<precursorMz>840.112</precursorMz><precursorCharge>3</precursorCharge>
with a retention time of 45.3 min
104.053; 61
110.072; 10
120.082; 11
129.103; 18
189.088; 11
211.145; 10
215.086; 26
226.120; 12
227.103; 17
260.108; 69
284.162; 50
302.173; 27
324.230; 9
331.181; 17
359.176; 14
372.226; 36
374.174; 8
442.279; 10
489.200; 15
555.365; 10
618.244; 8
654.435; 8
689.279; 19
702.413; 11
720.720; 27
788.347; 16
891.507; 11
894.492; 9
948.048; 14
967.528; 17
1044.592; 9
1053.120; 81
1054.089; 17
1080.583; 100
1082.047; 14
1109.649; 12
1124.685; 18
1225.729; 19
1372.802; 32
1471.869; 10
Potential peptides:
* GAMVPEFDEAVFTGEVGKVLGPIR (90%)
Formula: C114H180N28O34S | Backbone bonds with an ion: 10 of 23 | Protein: Peptidyl-prolyl cis-trans isomerase C (ppiC, Q72C14) | Location: 55-78 | Protein's organism: Nitratidesulfovibrio vulgaris | Residues whose order the peaks leave open: G1-M3, P5-E6, F7-A10, G14-K18, G21-R24
Identified fragments:
104.053; 61 "M immonium"
110.072; 10 "?"
120.082; 11 "F immonium"
129.103; 18 "?"
189.088; 11 "?"
211.145; 10 "int(PI)"
215.086; 26 "?"
226.120; 12 "?"
227.103; 17 "int(PE)"
260.108; 69 "b3+"
284.162; 50 "?"
302.173; 27 "?"
324.230; 9 "?"
331.181; 17 "a4+"
359.176; 14 "b4+"
372.226; 36 "?"
374.174; 8 "int(PEF)"
442.279; 10 "y4+"
489.200; 15 "int(PEFD)"
555.365; 10 "y5+"
618.244; 8 "int(PEFDE)"
654.435; 8 "y6+"
689.279; 19 "int(PEFDEA)"
702.413; 11 "?"
720.720; 27 "?"
788.347; 16 "?"
891.507; 11 "?"
894.492; 9 "?"
948.048; 14 "?"
967.528; 17 "y18++"
1044.592; 9 "?"
1053.120; 81 "?"
1054.089; 17 "?"
1080.583; 100 "y20++"
1082.047; 14 "?"
1109.649; 12 "?"
1124.685; 18 "y11+"
1225.729; 19 "y12+"
1372.802; 32 "y13+"
1471.869; 10 "y14+"

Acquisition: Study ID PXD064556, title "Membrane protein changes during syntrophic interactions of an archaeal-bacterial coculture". Organisms in this study: Nitratidesulfovibrio vulgaris str. Hildenborough and Methanococcus maripaludis S2. The study examines how membrane proteins change when the methanogenic archaeon Methanococcus maripaludis grows in syntrophic coculture with the bacterium Desulfovibrio vulgaris. Monocultures of each partner and cocultures were grown anaerobically in CCMA medium to stationary phase, in 5 biological replicates each, and analysed by label-free proteomics. Recorded for this sample: material: whole cells; medium: CCMA medium, anaerobic, 37 °C; time: stationary phase. Enzyme used for proteolysis: trypsin. The fragmentation method was HCD, and the measurements were made on Orbitrap Exploris 480.